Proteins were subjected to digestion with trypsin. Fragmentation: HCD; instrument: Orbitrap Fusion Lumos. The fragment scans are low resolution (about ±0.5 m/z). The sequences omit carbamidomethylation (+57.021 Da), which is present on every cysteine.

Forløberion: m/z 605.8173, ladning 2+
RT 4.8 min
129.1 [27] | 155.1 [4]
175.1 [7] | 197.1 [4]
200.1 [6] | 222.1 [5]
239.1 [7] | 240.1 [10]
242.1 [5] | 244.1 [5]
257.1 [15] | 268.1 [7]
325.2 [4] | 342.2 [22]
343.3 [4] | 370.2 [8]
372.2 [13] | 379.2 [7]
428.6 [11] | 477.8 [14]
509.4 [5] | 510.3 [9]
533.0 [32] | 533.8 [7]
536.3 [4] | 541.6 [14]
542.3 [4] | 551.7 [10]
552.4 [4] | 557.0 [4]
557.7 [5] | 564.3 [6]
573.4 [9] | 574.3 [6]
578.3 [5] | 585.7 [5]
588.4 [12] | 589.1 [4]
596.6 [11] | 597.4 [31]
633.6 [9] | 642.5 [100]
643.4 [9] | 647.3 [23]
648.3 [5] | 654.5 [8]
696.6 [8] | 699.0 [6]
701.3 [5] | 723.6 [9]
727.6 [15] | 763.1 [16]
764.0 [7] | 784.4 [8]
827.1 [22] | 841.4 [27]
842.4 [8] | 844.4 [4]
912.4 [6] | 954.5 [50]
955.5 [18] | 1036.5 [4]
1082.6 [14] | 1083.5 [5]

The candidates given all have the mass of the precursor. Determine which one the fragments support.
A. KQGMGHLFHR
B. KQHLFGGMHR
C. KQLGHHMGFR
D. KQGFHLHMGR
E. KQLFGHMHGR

C, sequence KQLGHHMGFR.

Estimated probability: 99%
Annotated peaks: y1+ at 175.1 | b2-H2O+ at 239.1 | b2-NH3+ at 240.1 | b2+ at 257.1 | a3+ at 342.2 | b3+ at 370.2 | y3+ at 379.2 | y8++ at 477.8 | y4+ at 510.3 | a5+ at 536.3 | b5+ at 564.3 | y5+ at 647.3 | y5+ isotope at 648.3 | b6+ at 701.3 | y6+ at 784.4 | y7+ at 841.4 | y7+ isotope at 842.4 | y8+ at 954.5 | y8+ isotope at 955.5 | b9+ at 1036.5 | y9+ at 1082.6 | y9+ isotope at 1083.5